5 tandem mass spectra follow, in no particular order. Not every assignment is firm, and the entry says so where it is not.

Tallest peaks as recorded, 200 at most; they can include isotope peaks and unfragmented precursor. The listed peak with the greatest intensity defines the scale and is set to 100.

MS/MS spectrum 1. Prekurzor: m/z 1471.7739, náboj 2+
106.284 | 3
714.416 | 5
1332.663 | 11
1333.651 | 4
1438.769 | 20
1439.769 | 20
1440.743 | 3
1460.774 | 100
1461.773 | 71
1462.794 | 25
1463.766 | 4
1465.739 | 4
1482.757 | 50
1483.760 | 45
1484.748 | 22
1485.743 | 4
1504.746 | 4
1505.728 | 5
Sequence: TLC[+57.0215]LEVVLC[+57.0215]R[+10.0083]VEGMTELYFQLK[+8.0142]SK[+8.0142]
Probability correct: 55%
Other possibilities: another sequence or form, probability 45%
Peak labels: y12 (1460.774), y12 13C (1461.773), b12-NH3 (1465.739), b12 (1482.757), b12 13C (1483.760)

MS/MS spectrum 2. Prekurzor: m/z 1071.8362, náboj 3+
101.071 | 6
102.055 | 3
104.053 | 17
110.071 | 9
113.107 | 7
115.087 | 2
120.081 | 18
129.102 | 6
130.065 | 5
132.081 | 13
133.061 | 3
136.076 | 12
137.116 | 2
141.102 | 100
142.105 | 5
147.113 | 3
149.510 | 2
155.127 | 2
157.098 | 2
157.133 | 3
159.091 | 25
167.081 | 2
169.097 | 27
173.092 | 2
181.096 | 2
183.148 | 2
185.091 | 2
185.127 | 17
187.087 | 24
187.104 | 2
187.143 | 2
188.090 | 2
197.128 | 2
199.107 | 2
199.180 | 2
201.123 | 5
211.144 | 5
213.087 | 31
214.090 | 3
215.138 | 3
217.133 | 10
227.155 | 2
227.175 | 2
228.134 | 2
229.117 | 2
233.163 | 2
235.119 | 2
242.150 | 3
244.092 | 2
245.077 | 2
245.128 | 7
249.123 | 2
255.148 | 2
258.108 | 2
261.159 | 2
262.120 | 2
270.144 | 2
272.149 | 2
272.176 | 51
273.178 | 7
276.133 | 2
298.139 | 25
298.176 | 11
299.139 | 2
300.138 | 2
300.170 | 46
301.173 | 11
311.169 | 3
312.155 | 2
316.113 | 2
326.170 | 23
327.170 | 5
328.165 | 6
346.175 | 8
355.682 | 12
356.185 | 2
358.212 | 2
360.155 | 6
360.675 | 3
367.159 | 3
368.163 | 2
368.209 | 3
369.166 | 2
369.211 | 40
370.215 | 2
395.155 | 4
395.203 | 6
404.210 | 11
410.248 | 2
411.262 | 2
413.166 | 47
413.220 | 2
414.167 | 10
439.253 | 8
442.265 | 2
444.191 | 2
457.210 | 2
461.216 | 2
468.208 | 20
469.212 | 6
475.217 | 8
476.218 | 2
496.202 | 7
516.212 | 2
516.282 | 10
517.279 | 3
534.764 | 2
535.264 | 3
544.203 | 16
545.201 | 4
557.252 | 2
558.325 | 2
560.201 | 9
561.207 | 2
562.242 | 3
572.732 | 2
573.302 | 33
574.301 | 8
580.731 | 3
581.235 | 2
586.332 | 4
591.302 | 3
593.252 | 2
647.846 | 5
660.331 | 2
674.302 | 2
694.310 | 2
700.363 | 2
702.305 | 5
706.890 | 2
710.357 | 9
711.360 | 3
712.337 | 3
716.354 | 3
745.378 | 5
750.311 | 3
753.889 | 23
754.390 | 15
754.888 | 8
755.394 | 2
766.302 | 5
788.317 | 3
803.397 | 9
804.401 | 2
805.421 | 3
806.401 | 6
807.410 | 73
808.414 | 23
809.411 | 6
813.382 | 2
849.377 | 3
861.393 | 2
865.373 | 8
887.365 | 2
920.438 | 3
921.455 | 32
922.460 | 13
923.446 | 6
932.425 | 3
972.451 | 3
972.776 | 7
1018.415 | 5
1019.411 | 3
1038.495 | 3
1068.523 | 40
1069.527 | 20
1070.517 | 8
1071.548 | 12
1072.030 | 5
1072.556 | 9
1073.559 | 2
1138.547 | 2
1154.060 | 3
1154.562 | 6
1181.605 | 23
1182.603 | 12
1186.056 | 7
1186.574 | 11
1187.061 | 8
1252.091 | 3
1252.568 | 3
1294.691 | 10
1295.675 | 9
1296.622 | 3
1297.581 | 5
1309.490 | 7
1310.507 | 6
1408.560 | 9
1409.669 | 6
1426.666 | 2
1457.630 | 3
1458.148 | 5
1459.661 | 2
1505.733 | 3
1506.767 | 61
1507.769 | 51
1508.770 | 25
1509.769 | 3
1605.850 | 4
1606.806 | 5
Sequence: LWPAEDMPFTESGM[+15.9949]VPDILFNPHGFPSR[+10.0083]
Probability correct: 80%
Other possibilities: LWPAEDM[+15.9949]PFTESGMVPDILFNPHGFPSR[+10.0083], probability 20%
Source protein: DNA-directed RNA polymerase I subunit RPA2 (POLR1B, Q9H9Y6)
Residues: 896-923
Peak labels under the best match: imm E (102.055), imm M (104.053), imm H (110.071), imm F (120.081), int PA-CO (141.102), int PA-CO 13C (142.105), int PS-CO (157.098), imm W (159.091), int PS-H2O (167.081), int PA (169.097), int PS (185.091), y1 (185.127), int VP (197.128), int IL-CO (199.180), int DI-CO (201.123), int PD (213.087), int PD 13C (214.090), int PF-CO (217.133), int IL (227.175), int DI (229.117), int LF-CO (233.163), int PH (235.119), int ED (245.077), int PF (245.128), int FT (249.123), int LF (261.159), int FN (262.120), a2 (272.176), a2 13C (273.178), int PAE (298.139), int PAE 13C (299.139), b2 (300.170), b2 13C (301.173), int VPD (312.155), int AED (316.113), int PDI (326.170), int PFT-H2O (328.165), int PFT (346.175), y6²⁺ (355.682), y6²⁺ 13C (356.185), y3 (369.211), y3 13C (370.215), y7-H2O²⁺ (395.203), y7²⁺ (404.210), int PAED (413.166), int PAED 13C (414.167), int PDIL (439.253), int PFTE (475.217), int PFTE 13C (476.218), y4 (516.282), y9²⁺ (534.764), y9²⁺ 13C (535.264), int PAEDM (544.203), y5 (573.302), y5 13C (574.301), y10²⁺ (591.302), y11²⁺ (647.846), b6-H2O (694.310), int PDILFN (700.363), y6 (710.357), y6 13C (711.360), b6 (712.337), y13-NH3²⁺ (745.378), y13²⁺ (753.889), y13²⁺ 13C (754.390), y13²⁺ 13C2 (754.888), y13²⁺ 13C3 (755.394), y7 (807.410), y7 13C (808.414), y7 13C2 (809.411), y8 (921.455), y8 13C (922.460), y9 (1068.523), y9 13C (1069.527), y10 (1181.605), y10 13C (1182.603), y11 (1294.691), y13 (1506.767), y13 13C (1507.769), y13 13C2 (1508.770), y13 13C3 (1509.769), y14 (1605.850)

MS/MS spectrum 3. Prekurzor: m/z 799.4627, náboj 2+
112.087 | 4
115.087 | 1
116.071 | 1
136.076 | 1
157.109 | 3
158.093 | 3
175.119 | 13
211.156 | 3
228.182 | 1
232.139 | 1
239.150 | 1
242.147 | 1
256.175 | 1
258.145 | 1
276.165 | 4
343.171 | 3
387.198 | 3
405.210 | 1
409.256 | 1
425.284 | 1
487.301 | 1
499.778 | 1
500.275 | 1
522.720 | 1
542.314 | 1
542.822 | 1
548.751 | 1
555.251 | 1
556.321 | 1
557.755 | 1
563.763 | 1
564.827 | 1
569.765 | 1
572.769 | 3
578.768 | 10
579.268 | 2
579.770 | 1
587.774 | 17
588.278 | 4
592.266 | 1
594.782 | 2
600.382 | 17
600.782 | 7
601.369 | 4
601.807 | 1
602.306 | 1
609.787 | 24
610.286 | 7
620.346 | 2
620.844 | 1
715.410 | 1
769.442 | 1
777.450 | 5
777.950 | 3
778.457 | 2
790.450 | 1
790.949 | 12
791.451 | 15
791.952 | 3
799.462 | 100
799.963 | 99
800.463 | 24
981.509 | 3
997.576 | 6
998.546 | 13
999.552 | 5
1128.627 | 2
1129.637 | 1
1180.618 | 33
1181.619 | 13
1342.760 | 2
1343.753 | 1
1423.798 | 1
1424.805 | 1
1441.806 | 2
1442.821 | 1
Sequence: RVTIMPK[+57.0215]DIQLAR
Probability correct: 65%
Other possibilities: RVTIMPKD[+57.0215]IQLAR, probability 5%; another sequence or form, probability 30%
Peak labels under the best match: imm R-NH3 (112.087), y1-H2O (157.109), y1-NH3 (158.093), y1 (175.119), a2 (228.182), b2-NH3 (239.150), b2 (256.175), y4 (487.301), b8²⁺ (499.778), b8²⁺ 13C (500.275), b9²⁺ (556.321), y5 (600.382), b10²⁺ (620.346), b10²⁺ 13C (620.844), y6 (715.410), parent-H2O²⁺ (790.450), parent-NH3²⁺ (790.949), parent-NH3²⁺ 13C (791.451), parent-NH3²⁺ 13C2 (791.952), parent²⁺ (799.462), parent²⁺ 13C (799.963), parent²⁺ 13C2 (800.463), b8-NH3 (981.509), y8 (997.576), b8 (998.546), b8 13C (999.552), y9 (1128.627), y9 13C (1129.637), y11 (1342.760), y11 13C (1343.753), b12 (1423.798), b12 13C (1424.805), y12 (1441.806), y12 13C (1442.821)

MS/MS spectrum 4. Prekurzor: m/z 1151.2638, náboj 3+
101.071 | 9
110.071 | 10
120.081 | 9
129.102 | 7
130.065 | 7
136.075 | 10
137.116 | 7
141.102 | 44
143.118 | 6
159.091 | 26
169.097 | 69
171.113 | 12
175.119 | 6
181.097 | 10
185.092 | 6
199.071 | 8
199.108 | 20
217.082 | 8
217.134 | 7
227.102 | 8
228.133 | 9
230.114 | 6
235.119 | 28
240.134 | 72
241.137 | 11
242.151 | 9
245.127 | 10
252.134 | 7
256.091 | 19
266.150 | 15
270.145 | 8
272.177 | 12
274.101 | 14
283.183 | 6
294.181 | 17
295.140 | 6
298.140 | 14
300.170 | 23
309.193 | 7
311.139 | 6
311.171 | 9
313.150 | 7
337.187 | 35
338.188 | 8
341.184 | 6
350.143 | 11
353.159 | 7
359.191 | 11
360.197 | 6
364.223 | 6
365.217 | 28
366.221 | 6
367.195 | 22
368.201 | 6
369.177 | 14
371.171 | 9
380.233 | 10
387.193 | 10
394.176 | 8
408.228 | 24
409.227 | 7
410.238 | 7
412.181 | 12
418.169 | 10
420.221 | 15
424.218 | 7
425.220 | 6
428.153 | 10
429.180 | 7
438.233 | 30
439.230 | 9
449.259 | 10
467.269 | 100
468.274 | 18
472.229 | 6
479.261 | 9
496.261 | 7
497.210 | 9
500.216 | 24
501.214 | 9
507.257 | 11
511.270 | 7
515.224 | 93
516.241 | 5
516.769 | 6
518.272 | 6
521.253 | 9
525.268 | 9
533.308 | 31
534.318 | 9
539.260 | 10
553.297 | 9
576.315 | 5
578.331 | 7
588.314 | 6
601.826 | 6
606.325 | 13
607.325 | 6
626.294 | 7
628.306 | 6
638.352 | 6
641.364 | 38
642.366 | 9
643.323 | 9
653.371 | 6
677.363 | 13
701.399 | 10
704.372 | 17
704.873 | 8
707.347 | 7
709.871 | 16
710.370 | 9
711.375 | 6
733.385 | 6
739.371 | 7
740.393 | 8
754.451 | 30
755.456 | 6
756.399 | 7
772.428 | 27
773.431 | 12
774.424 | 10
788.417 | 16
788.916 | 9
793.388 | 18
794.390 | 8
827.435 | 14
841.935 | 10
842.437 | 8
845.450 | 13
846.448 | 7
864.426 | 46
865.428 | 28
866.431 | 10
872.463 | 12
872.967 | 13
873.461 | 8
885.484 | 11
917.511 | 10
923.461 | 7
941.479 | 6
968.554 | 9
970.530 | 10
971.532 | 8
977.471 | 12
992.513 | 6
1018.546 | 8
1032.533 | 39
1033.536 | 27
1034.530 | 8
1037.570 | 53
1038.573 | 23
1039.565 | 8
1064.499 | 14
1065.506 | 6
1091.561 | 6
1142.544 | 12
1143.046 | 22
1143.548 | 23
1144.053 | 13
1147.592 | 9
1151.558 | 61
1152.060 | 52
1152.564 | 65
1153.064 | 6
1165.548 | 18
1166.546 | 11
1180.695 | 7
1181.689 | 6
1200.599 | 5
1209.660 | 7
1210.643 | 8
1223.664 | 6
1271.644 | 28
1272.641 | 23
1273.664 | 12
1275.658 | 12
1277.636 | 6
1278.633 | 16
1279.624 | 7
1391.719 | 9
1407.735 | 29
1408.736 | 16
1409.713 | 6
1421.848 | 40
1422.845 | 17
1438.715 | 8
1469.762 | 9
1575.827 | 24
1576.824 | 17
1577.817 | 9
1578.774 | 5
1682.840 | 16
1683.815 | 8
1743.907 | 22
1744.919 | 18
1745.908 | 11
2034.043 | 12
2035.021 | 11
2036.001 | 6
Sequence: MPEAAPPVAPAPAAPTPAAPAPAPSWPLSSSVPSQK[+8.0142]
Probability correct: 90%
Bonds covered: 18 of 35
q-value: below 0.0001
Source protein: Cellular tumor antigen p53 (TP53, P04637)
Residues: 66-101
Peak labels: imm Q (101.071), y1-H2O (137.116), imm W (159.091), int AAP (240.134), int AAP 13C (241.137), int APT-H2O (252.134), int APP (266.150), int APT (270.145), y2 (283.183), int PPV (294.181), int PSQ-H2O (295.140), int PEA (298.140), int APAA (311.171), int PSQ (313.150), int AAPP (337.187), int AAPP 13C (338.188), int AAPT (341.184), int PSW-H2O (353.159), int APPV (365.217), int APPV 13C (366.221), int APTP (367.195), int APTP 13C (368.201), int PEAA (369.177), int PSW (371.171), int PAPAA (408.228), b4 (429.180), int PAAPT (438.233), y4-H2O (449.259), y4 (467.269), y4 13C (468.274), b5 (500.216), b5 13C (501.214), int PPVAPA (533.308), int PAPSW (539.260), y6 (653.371), y13²⁺ (704.372), y13²⁺ 13C (704.873), y7 (740.393), y15²⁺ (788.417), y15²⁺ 13C (788.916), b8 (793.388), b8 13C (794.390), y8 (827.435), b9 (864.426), b9 13C (865.428), b9 13C2 (866.431), y17²⁺ (872.463), y17²⁺ 13C (872.967), y17²⁺ 13C2 (873.461), y10 (1037.570), y10 13C (1038.573), b13 (1200.599), y25²⁺ (1210.643), y11 (1223.664), b14 (1271.644), b14 13C (1272.641), y13 (1407.735), y13 13C (1408.736), b16 (1469.762), y15 (1575.827), y15 13C (1576.824), y15 13C2 (1577.817), y17 (1743.907), y17 13C (1744.919), y17 13C2 (1745.908)

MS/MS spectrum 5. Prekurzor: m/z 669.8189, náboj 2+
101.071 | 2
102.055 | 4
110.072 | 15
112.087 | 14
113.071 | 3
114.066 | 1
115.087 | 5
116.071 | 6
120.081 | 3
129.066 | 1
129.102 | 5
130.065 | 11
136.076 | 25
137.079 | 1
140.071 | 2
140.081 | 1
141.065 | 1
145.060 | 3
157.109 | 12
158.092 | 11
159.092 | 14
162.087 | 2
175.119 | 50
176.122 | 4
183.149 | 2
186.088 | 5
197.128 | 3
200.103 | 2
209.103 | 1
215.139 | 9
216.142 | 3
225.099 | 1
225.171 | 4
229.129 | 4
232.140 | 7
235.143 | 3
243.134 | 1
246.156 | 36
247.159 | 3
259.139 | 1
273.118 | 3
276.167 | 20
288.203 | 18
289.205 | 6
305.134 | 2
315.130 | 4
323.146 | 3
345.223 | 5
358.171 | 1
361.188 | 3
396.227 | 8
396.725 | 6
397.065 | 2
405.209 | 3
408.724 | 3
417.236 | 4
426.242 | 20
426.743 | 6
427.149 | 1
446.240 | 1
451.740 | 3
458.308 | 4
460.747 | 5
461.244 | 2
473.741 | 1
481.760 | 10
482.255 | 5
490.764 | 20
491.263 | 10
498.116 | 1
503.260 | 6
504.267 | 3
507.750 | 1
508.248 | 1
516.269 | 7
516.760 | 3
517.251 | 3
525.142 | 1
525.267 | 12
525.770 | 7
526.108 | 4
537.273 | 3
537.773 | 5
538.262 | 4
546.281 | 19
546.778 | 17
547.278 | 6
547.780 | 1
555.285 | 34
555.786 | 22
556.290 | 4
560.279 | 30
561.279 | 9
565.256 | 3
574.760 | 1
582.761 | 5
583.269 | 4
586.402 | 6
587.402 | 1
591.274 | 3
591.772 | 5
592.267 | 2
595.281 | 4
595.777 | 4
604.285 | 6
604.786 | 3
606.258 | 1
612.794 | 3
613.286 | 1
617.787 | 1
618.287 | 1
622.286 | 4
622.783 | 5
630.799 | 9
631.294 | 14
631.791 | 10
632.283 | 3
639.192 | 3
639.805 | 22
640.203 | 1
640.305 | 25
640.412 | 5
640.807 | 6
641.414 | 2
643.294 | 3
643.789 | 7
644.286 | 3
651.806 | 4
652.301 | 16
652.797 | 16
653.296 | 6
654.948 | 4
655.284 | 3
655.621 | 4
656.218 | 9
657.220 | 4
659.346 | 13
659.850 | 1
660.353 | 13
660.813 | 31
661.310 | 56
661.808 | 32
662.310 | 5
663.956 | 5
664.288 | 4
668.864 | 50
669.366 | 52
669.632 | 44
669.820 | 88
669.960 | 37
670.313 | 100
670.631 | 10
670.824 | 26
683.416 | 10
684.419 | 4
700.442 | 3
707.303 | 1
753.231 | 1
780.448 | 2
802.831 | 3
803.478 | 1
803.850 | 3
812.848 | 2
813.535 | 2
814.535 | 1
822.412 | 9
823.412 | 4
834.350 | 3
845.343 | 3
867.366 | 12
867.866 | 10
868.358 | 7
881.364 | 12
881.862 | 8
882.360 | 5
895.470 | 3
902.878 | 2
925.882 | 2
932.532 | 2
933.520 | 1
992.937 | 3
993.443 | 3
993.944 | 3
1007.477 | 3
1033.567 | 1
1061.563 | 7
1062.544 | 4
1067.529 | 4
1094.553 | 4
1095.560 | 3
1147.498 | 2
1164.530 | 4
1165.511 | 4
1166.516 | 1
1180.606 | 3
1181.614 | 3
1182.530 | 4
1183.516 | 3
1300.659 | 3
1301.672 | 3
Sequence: none found

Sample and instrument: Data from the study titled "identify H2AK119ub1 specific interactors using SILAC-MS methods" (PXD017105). The sample originates from Homo sapiens. The study seeks nuclear proteins that bind specifically to nucleosomes carrying H2A lysine 119 monoubiquitination. Immobilised unmodified H2A or H2AK119ub1 mononucleosomes were incubated with SILAC light or heavy 293T nuclear extracts, and the pull-downs were combined and analysed in forward and label-swapped reverse experiments, each in duplicate. Sample conditions: strain: HEK293T; material: nuclear extract pull-down; extract: mononucleosome pull-down, in-gel digest; bait: H2AK119ub1 mononucleosome and unmodified H2A mononucleosome mixed. Protein cleavage by trypsin. The instrument was Q Exactive, and the fragmentation method was HCD.